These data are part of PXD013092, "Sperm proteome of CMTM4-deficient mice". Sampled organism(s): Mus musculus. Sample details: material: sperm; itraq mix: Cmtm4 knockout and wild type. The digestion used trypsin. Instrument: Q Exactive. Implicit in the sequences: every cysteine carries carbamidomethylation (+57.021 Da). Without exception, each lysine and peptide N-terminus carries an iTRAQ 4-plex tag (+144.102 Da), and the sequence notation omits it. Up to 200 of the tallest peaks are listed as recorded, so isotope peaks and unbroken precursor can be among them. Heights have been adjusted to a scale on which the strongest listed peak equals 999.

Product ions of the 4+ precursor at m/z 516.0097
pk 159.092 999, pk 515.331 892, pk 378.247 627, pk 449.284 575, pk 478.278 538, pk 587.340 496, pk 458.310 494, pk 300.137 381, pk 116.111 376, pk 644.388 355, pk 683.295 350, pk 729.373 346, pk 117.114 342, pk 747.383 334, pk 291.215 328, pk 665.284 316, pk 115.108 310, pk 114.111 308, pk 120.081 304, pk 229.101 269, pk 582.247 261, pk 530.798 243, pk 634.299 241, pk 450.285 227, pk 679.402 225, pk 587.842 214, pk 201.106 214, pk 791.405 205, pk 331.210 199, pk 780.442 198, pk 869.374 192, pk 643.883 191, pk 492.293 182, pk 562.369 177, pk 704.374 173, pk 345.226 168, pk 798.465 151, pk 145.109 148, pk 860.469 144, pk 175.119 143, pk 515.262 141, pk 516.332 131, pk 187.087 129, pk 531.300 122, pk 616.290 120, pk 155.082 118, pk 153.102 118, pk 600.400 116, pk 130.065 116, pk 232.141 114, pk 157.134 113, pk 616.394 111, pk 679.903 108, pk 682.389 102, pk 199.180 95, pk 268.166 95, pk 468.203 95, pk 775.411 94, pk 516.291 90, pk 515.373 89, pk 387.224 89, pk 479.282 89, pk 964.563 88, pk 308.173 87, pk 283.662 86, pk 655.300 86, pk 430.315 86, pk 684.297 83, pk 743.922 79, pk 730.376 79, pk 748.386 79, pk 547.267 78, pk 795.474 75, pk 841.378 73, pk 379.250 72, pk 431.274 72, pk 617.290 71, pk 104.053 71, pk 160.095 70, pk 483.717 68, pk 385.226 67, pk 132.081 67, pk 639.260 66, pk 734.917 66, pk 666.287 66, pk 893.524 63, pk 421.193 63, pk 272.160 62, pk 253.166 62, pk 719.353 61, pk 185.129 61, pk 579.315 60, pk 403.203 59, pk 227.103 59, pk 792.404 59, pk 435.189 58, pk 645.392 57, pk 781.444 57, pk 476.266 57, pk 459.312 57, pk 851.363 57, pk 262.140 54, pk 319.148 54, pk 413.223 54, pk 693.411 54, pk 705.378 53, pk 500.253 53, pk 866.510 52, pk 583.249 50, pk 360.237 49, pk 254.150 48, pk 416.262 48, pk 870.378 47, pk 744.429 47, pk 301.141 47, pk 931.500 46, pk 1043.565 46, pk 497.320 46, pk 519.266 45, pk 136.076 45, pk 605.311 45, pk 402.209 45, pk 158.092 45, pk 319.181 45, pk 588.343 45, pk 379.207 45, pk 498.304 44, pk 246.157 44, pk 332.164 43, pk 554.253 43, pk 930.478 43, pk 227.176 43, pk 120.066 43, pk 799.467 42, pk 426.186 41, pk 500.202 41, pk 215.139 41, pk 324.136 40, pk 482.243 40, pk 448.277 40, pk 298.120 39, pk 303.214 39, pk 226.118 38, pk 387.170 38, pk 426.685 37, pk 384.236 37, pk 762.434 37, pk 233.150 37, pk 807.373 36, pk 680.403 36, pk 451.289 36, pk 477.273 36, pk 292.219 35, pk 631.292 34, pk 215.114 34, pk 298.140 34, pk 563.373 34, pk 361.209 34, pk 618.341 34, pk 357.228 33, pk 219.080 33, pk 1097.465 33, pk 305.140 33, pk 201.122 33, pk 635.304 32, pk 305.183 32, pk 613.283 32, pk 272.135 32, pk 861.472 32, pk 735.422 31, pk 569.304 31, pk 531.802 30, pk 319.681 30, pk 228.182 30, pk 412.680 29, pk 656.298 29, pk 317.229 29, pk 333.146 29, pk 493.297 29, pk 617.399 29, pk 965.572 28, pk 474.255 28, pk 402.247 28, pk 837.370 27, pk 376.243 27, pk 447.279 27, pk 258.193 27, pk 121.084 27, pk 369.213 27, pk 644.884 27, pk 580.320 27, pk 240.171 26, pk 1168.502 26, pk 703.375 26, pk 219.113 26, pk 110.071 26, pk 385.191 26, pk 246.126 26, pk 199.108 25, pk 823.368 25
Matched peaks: Imm-M = 104.053, tag reporter = 114.111, tag reporter = 115.108, tag reporter = 116.111, tag reporter = 117.114, Imm-Y = 136.076, cleaved tag = 145.109, Imm-W = 159.092, Imm-W iso1 = 160.095, int AIS-H2O = 254.150, int AIS = 272.160, y1 = 291.215, y1 iso1 = 292.219, int PMA = 300.137, int PMA iso1 = 301.141, b1 = 308.173, int ISM = 332.164, y2-H2O = 360.237, y2 = 378.247, y2 iso1 = 379.250, int MAIS = 403.203, int PMAI = 413.223, y3-H2O = 431.274, y3 = 449.284, y3 iso1 = 450.285, y3 iso2 = 451.289, b2 = 468.203, int PMAIS = 500.253, a3 = 554.253, y4 = 562.369, y4 iso1 = 563.373, b3 = 582.247, b3 iso1 = 583.249, int PMAISM = 631.292, a4 = 655.300, a4 iso1 = 656.298, b4-H2O = 665.284, b4-H2O iso1 = 666.287, b4 = 683.295, b4 iso1 = 684.297, y5 = 693.411, y6-H2O = 762.434, y6 = 780.442, y6 iso1 = 781.444, a5 = 841.378, b5-H2O = 851.363, b5 = 869.374, b5 iso1 = 870.378, y7 = 893.524, y8 = 964.563, y8 iso1 = 965.572, b7 = 1097.465, b8 = 1168.502
Best match: YCNTWPMAISMLASK 99%
Modified residues: only the fixed ones
Formula: C86[13C]6H145N21[15N]2O24S3
Intensity explained: 38%
Organism: Mus musculus
Stretches of unproven order: P6-M7